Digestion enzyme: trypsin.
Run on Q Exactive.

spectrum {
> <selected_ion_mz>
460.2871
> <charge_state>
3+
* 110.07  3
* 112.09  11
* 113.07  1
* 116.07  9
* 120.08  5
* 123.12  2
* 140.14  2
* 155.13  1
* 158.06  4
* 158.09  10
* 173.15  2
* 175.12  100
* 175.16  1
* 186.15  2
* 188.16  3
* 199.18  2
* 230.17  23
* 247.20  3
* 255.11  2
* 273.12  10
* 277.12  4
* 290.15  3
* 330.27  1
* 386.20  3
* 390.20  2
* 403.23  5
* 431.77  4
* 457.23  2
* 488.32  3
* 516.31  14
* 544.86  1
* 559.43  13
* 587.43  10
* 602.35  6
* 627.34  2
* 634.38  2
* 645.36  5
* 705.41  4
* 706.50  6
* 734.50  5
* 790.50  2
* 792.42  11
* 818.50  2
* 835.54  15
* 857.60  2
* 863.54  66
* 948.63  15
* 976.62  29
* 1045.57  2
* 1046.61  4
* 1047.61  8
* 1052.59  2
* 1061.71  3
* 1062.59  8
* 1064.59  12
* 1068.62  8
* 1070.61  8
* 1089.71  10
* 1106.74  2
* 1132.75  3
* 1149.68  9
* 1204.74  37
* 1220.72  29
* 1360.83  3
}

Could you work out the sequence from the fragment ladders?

The precursor at m/z 460.2871 with charge 3+ has a neutral mass of 1377.839 Da.

y series from the C-terminal end, starting value H2O + H+ (19.018):
y1 175.12: +156.10 = R
y2 290.15: +115.03 = D
y3 403.23: +113.08 = L/I
y4 516.31: +113.08 = L/I
y5 645.36: +129.05 = E
y6 792.42: +147.06 = F
From the last y ion up to MH+: 586.43 = K(+229.16) with the terminal +229.16

Starting from a proton (1.007), the b series reads from the N-terminus:
b1 587.43: +586.42 = K(+229.16) with the terminal +229.16
b2 734.50: +147.07 = F
b3 863.54: +129.04 = E
b4 976.62: +113.08 = L/I
b5 1089.71: +113.09 = L/I
b6 1204.74: +115.03 = D
The last b ion falls 156.10 short of MH+ minus water, which corresponds to R

The matching sequence is [TMT6plex]-K[TMT6plex]FEIIDR, which has a calculated mass of 1377.839 Da. The steps do not tell L from I, so the letters chosen there are not shown by the ladders.

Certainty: 99%
Ion assignments:
R-NH3 immonium 112.09
F immonium 120.08
y1-NH3 158.09
y1 175.12
whole tag 230.17
y2-NH3 273.12
FE internal 277.12
y2 290.15
y3-NH3 386.20
FEI internal 390.20
y3 403.23
y4 516.31
a1 559.43
b1 587.43
y5-H2O 627.34
y5 645.36
a2 706.50
b2 734.50
y6 792.42
a3 835.54
b3 863.54
a4 948.63
b4 976.62
a5 1061.71
b5 1089.71
b6 1204.74